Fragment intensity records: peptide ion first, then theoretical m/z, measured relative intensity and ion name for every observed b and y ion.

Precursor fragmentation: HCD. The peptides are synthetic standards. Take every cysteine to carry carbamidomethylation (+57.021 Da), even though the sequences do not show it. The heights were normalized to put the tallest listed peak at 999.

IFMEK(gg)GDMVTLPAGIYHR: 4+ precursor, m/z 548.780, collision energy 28
1266.586	20 b10;
1066.470	40 b8;
1027.568	30 y9;
935.429	30 b7;
926.521	40 y8;
859.436	10 b15++;
836.435	30 y14++;
820.402	10 b6;
813.437	709 y7;
774.383	40 b13++;
763.381	20 b5;
716.384	130 y6;
715.366	30 y13++;
693.677	30 y17+++;
686.856	20 y12++;
645.347	200 y5;
644.654	60 y16+++;
633.797	10 b10++;
629.342	30 y11++;
588.325	20 y4;
563.822	70 y10++;
533.738	10 b8++;
521.243	20 b4;
514.288	110 y9++;
475.241	120 y3;
468.218	10 b7++;
463.764	120 y8++;
407.222	999 y7++;
392.200	20 b3;
358.696	10 y6++;
323.177	20 y5++;
312.178	30 y2;
261.160	200 b2;
238.124	20 y3++;
175.119	40 y1

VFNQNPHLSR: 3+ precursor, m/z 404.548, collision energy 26
851.448	140 y7;
723.390	440 y6;
609.347	909 y5;
556.783	919 y9++;
512.294	80 y4;
489.246	80 b4;
483.249	999 y8++;
426.228	130 y7++;
375.235	150 y3;
362.198	90 y6++;
305.177	130 y5++;
262.151	150 y2;
256.651	60 y4++;
247.144	170 b2;
175.119	60 y1

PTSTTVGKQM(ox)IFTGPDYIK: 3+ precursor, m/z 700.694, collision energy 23
1053.562	77 y9;
1002.011	384 y18++;
951.487	999 y17++;
940.477	384 y8;
907.971	230 y16++;
857.448	307 y15++;
839.411	77 b16++;
806.924	307 y14++;
793.409	384 y7;
757.390	461 y13++;
704.861	154 b13++;
692.361	307 y6;
654.337	154 b12++;
587.304	154 b6;
580.803	154 b11++;
524.261	154 b10++;
423.260	77 y3;
387.187	77 b4;
199.108	384 b2;
147.113	77 y1

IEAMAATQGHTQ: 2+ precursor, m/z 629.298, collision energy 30
1144.505	100 y11;
1111.520	10 b11;
1015.463	549 y10;
944.425	270 y9;
813.385	629 y8;
742.348	490 y7;
671.311	390 y6;
587.286	20 b6;
570.263	130 y5;
556.264	10 b11++;
516.249	40 b5;
508.235	20 y10++;
472.716	30 y9++;
445.212	70 b4;
442.204	210 y4;
385.183	80 y3;
314.171	919 b3;
248.124	60 y2;
243.134	999 b2;
147.076	100 y1

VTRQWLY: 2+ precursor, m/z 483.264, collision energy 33
784.446	390 b6;
765.404	200 y5;
671.362	999 b5;
485.283	290 b4;
392.727	30 b6++;
357.224	170 b3;
336.185	90 b5++;
295.165	110 y2;
243.145	20 b4++;
201.123	90 b2;
182.081	909 y1

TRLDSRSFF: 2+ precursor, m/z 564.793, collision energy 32
871.431	509 y7;
758.347	240 y6;
643.320	999 y5;
573.299	40 b5;
556.288	300 y4;
514.270	100 y8++;
486.267	819 b4;
482.254	130 b8++;
408.720	140 b7++;
365.204	250 b6++;
313.155	100 y2;
258.156	100 b2;
166.086	220 y1